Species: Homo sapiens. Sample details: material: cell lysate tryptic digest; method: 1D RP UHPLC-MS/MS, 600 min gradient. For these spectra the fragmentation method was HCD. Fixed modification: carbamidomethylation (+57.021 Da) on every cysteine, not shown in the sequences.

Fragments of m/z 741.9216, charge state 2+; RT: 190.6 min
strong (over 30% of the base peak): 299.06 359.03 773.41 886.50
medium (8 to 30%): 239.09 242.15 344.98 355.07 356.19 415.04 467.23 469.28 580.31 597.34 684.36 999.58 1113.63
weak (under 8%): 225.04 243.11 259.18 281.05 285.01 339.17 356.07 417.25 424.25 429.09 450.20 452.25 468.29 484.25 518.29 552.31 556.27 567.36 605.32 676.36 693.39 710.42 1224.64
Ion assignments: y9 at 773.41; y10 at 886.50; y12 at 1113.63; b5-NH3 at 467.23; b6-NH3 at 580.31; y11 at 999.58; b3 at 242.15; b6 at 597.34; LQNI internal at 469.28; LQN internal at 356.19; y7 at 605.32; b5 at 484.25; b7 at 710.42; QN internal at 243.11; b7-NH3 at 693.39; y6 at 518.29; y5 at 417.25; y8 at 676.36
Candidate: GALQNIIPASTGAAKA - 99%
Formula: C64H111N19O21
Calculated mass: 1481.8202 Da
Mass error: +5.7 ppm
Matched intensity: 51%
Bond coverage: 9 of 15
Protein: Glyceraldehyde-3-phosphate dehydrogenase (GAPDH, P04406)
Position in protein: 201-216
Taxon: Homo sapiens
Observed mass: 1481.829 Da